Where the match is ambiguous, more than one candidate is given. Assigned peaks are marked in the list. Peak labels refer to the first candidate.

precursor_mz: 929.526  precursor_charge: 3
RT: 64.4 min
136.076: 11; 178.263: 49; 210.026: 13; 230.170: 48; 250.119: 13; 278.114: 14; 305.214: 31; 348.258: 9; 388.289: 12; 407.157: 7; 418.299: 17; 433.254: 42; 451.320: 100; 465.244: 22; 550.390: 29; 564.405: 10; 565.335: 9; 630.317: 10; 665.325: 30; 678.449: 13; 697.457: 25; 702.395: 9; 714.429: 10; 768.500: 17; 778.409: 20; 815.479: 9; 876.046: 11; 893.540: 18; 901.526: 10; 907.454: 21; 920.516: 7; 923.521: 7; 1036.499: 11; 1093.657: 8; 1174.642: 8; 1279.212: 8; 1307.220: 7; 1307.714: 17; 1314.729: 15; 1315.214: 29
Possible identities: no confident match
Neutral mass: 2785.556 Da

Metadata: The material is from Mus musculus. Recorded for this sample: material: heart. The peptides come from proteins digested with trypsin. Instrument: Orbitrap Fusion Lumos, HCD.